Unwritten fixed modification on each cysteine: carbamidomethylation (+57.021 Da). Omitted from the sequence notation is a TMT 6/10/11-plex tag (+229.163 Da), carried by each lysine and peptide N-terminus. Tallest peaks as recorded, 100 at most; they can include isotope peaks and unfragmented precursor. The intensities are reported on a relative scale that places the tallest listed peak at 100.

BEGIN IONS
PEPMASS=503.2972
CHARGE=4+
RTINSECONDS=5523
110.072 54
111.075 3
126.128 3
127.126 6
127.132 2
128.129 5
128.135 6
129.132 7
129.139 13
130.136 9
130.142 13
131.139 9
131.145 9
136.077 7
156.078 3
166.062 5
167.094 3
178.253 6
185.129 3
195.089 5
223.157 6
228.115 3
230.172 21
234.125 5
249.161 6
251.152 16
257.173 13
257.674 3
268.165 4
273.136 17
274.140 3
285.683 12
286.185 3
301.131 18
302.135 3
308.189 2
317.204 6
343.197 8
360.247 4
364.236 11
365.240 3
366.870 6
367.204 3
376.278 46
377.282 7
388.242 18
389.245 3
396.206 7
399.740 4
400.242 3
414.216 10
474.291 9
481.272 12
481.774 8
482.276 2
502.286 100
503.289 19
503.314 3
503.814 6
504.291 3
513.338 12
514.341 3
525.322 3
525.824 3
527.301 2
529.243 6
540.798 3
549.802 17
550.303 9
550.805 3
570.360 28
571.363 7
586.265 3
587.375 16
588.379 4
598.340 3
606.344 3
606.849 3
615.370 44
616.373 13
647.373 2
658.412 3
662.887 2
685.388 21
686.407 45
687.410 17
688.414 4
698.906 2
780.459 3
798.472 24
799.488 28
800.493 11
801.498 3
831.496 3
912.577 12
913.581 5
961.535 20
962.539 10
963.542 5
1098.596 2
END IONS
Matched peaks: y1+ +K = 376.278; y2+ +H = 513.338; y2++ = 257.173; y3+ +G = 570.360; y3++ = 285.683; y4+ +D = 685.388; y4++ = 343.197; y5+ +L = 798.472; y5++ = 399.740; y6+ +Y = 961.535; y6++ = 481.272; y7+ +H = 1098.596; y7++ = 549.802; y7+++ = 366.870; y8++ +L = 606.344; y9++ +L = 662.887; b1+ +S = 317.204; b2+ +A = 388.242; b4+ +NI = 615.370; b5+ +A = 686.407; b6+ +L = 799.488; b7+ +L = 912.577; b8++ +H = 525.322; y5-H2O+ = 780.459; y7-H2O++ = 540.798; b4-NH3+ = 598.340; a2+ = 360.247; a3+ = 474.291; a4+ = 587.375; a5+ = 658.412; int(GH-CO) = 167.094; int(IA) = 185.129; int(GH) = 195.089; int(LH-CO) = 223.157; int(LH) = 251.152; int(HY-CO) = 273.136; int(HY) = 301.131; int(LLH) = 364.236; int(LHY) = 414.216; int(LLHY) = 527.301; int(HYLD) = 529.243; Imm-H = 110.072; Imm-Y = 136.077; intact tag = 230.172; reporter = 126.128; reporter = 127.126; reporter = 127.132; reporter = 128.129; reporter = 128.135; reporter = 129.132; reporter = 129.139; reporter = 130.136; reporter = 130.142; reporter = 131.139; reporter = 131.145; Imm-H isotope = 111.075; y2++ isotope = 257.674; int(HY-CO) isotope = 274.140; y3++ isotope = 286.185; int(HY) isotope = 302.135; int(LLH) isotope = 365.240; y7+++ isotope = 367.204; y1+ isotope = 377.282; b2+ isotope = 389.245; y5++ isotope = 400.242; y6++ isotope = 481.774; y6++ 2nd isotope = 482.276; y2+ isotope = 514.341; b8++ isotope = 525.824; y7++ isotope = 550.303; y7++ 2nd isotope = 550.805; y3+ isotope = 571.363; a4+ isotope = 588.379; y8++ isotope = 606.849; b4+ isotope = 616.373; b5+ isotope = 687.410; b5+ 2nd isotope = 688.414; b6+ isotope = 800.493; b6+ 2nd isotope = 801.498; b7+ isotope = 913.581; y6+ isotope = 962.539; y6+ 2nd isotope = 963.542
Possible sequences:
- SANIALLHYLDGHK: 99%
Monoisotopic mass: 2009.1464 Da | Error: +6.6 ppm | Share of listed intensity explained: 82% | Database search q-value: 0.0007 | Protein: Large ribosomal subunit protein uL2 (rplB, B8G1W9) | Organism: Desulfitobacterium hafniense | Measured neutral mass: 2009.160 Da

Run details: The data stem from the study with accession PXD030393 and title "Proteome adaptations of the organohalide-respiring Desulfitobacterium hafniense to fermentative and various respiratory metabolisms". The sample comes from Desulfitobacterium hafniense DCB-2. Recorded for this sample: strain: DCB-2; material: cells; extract: OFF-Gel peptide fraction; fraction: 10. Proteins were digested with trypsin. Measured on Orbitrap Fusion Lumos (HCD).